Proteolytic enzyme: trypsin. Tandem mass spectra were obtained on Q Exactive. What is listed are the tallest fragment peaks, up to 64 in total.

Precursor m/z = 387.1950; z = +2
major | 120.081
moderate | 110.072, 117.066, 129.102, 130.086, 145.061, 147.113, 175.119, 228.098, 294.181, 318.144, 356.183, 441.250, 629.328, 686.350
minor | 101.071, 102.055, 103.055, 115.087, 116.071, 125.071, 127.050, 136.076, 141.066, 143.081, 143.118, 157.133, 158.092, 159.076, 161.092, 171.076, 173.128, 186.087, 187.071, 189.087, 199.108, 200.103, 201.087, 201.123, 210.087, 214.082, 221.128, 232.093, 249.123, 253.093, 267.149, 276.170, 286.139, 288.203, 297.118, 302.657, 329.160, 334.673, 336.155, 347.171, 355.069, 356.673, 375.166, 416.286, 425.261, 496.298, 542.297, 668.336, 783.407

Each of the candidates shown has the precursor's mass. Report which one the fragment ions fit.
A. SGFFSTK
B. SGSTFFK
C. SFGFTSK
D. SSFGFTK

B = SGSTFFK. A count of matched b and y ions gives 4 for A, 8 for B, 2 for C and 2 for D.

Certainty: near certain, 99%
Peak annotations: 147.113: y1 +K; 294.181: y2 +F; 441.250: y3 +F; 542.297: y4 +T; 629.328: y5 +S; 686.350: y6 +G; 145.061: b2 +SG; 232.093: b3 +S; 129.102: y1-H2O; 130.086: y1-NH3; 276.170: y2-H2O; 668.336: y6-H2O; 334.673: y6-H2O++; 127.050: b2-H2O; 214.082: b3-H2O; 117.066: a2; 161.092: int. ST-CO; 171.076: int. ST-H2O; 189.087: int. ST; 221.128: int. TF-CO; 249.123: int. TF; 318.144: int. STF-H2O; 336.155: int. STF; 120.081: immonium F